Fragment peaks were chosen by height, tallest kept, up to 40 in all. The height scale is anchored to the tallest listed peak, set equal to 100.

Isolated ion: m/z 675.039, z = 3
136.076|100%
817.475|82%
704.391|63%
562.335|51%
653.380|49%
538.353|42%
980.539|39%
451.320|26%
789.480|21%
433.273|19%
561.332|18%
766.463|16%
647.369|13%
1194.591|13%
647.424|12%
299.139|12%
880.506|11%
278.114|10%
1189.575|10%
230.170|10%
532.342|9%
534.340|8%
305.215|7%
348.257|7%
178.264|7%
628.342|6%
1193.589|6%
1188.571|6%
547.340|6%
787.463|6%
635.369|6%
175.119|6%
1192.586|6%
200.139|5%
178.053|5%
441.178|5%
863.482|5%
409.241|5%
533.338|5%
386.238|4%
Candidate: [TMTpro]-QVDGIYYNLDSK[TMTpro]
Certainty: 99%
Modified residues: a TMTpro tag on the N-terminus and a TMTpro tag on K12
Theoretical neutral mass: 2022.0919 Da
Intensity explained: 71%
From protein: Josephin-2 (Josd2, Q9CR30)
Protein positions: 131-142
Species: Mus musculus
Precursor neutral mass: 2022.095 Da
Stretches of unproven order: none
Marked peaks:
- 136.076: imm. Y
- 278.114: internal-YN
- 305.215: cleaved tag
- 433.273: b_1
- 441.178: internal-YYN
- 451.320: y_1
- 532.342: b_2
- 538.353: y_2
- 635.369: y_3-H2O
- 647.369: b_3
- 653.380: y_3
- 704.391: b_4
- 766.463: y_4
- 789.480: a_5
- 817.475: b_5
- 863.482: y_5-NH3
- 880.506: y_5
- 980.539: b_6

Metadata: Sample species: Mus musculus. Recorded for this sample: material: heart. Protease for the digest: trypsin. The instrument was Orbitrap Fusion Lumos, and the fragmentation method was HCD.